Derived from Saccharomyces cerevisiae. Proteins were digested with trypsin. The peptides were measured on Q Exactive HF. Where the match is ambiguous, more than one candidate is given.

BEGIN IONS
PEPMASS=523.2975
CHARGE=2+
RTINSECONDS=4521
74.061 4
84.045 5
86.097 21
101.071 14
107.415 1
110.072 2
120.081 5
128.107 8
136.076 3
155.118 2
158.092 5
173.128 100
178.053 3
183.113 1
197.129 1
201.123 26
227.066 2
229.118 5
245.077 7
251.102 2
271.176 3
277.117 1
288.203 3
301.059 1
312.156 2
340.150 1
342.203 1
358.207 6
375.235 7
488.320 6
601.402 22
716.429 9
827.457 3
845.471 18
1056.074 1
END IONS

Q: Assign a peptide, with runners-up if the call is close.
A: VTEDISLIR
ID confidence: 0.95

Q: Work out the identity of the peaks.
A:
y2+	288.203
y4+	488.320
y5+	601.402
y6+	716.429
y7+	845.471
b2+	201.123
y1-NH3+	158.092
y2-NH3+	271.176
y7-H2O+	827.457
b2-H2O+	183.113
b3-H2O+	312.156
a2+	173.128
int. ED-H2O	227.066
int. DI	229.118
int. ED	245.077
immonium T	74.061
immonium E-H2O	84.045
immonium L/I	86.097